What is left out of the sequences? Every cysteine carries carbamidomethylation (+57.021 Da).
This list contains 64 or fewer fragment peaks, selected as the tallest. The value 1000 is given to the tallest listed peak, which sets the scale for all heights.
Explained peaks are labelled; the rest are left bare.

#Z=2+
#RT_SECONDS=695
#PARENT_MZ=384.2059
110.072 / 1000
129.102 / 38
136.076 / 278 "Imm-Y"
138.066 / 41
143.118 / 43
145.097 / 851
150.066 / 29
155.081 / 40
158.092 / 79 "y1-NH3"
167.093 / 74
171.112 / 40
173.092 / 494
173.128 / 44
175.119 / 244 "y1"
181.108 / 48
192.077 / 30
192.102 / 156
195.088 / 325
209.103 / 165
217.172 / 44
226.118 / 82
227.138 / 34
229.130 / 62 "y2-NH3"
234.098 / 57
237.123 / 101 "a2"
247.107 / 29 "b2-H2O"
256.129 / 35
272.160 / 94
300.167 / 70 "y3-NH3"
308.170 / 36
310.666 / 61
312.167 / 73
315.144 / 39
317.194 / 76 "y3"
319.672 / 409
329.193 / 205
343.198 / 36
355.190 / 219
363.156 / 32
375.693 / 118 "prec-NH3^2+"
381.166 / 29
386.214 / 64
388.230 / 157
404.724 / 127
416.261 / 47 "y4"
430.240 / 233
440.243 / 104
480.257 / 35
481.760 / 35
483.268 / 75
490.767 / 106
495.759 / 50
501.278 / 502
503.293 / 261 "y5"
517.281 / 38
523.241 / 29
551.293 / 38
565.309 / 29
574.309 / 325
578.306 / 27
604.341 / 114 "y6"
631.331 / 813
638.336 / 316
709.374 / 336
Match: YTSVAAR
Reliability: 0.99
Other contenders: nothing close
PTMs: none | Calculated mass: 766.3974 Da | Error: -0.1 ppm | Explained intensity: 15% | Cleavages seen: 5 of 6 | Protein match: Mitochondrial atp epsilon chain (A0A0F7SV07) | Location: 13-19 | Neutral mass: 766.397 Da | Residues whose order the peaks leave open: none
Probable co-eluting peptide: TATAVAHATPGR/3 at m/z 384.88, with b2 173.09, y3 329.19, y4 430.24, y5 501.28, y6 638.34, y7 709.37

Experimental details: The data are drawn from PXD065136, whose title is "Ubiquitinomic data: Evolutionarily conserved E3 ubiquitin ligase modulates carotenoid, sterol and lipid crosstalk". Taxonomy: Phaffia rhodozyma. Proteins were extracted from 12 h cultures in urea buffer, alkylated with iodoacetamide, digested with trypsin and desalted on C18. K-ε-GG peptides were enriched by antibody. Analysis used nanoLC C18 on a Q Exactive HF-X in positive mode, DDA top20 with HCD. Protease: trypsin. Mass spectrometer: Q Exactive HF-X. Fragmentation method: HCD.